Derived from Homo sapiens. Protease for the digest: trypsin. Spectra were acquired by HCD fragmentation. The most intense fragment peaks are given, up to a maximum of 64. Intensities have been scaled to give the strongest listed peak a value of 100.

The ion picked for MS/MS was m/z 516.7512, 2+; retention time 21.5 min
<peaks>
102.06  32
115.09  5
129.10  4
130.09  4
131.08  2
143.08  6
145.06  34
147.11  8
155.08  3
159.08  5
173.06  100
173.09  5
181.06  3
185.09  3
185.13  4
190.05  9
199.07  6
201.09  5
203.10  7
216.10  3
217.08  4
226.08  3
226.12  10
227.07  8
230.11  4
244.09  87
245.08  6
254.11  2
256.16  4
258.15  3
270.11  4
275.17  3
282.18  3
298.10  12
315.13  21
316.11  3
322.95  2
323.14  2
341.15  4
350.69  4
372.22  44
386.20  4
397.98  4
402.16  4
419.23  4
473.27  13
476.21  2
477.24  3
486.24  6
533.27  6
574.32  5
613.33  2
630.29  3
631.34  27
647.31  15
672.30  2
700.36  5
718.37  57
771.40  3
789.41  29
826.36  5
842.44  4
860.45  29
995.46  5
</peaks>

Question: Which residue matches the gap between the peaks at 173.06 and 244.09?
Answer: Gap of 71.03 observed, consistent with residue mass 71.04 for alanine (A).

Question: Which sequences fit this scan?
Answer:
1) [Carbamyl]-EAASGTTPQK (0.99)

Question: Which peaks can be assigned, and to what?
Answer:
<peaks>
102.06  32 Imm-E
115.09  5 internal-AA-CO
129.10  4 y1-H2O
130.09  4 y1-NH3
131.08  2 internal-AS-CO
143.08  6 internal-AA
145.06  34 a1
147.11  8 y1
155.08  3 n/a
159.08  5 internal-AS
173.06  100 b1
173.09  5 n/a
181.06  3 n/a
185.09  3 internal-TT-H2O
185.13  4 n/a
190.05  9 n/a
199.07  6 n/a
201.09  5 n/a
203.10  7 internal-TT
216.10  3 a2
217.08  4 n/a
226.08  3 b2-H2O
226.12  10 internal-PQ
227.07  8 n/a
230.11  4 internal-AAS
244.09  87 b2
245.08  6 n/a
254.11  2 n/a
256.16  4 n/a
258.15  3 y2-NH3
270.11  4 n/a
275.17  3 y2
282.18  3 n/a
298.10  12 n/a
315.13  21 b3
316.11  3 n/a
322.95  2 n/a
323.14  2 n/a
341.15  4 n/a
350.69  4 y7-H2O++
372.22  44 y3
386.20  4 y8-H2O++
397.98  4 n/a
402.16  4 b4
419.23  4 n/a
473.27  13 y4
476.21  2 n/a
477.24  3 n/a
486.24  6 n/a
533.27  6 n/a
574.32  5 y5
613.33  2 y6-H2O
630.29  3 n/a
631.34  27 y6
647.31  15 n/a
672.30  2 n/a
700.36  5 y7-H2O
718.37  57 y7
771.40  3 y8-H2O
789.41  29 y8
826.36  5 n/a
842.44  4 y9-H2O
860.45  29 y9
995.46  5 n/a
</peaks>

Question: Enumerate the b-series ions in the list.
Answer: b1, b2, b3 and b4.

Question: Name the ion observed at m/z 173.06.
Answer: m/z 173.06 is labelled b1, which refers to the first residue (E), charge 1+.

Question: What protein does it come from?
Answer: Treacle protein (TCOF1, Q13428), residues 1264 to 1273.

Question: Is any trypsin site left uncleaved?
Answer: No missed sites.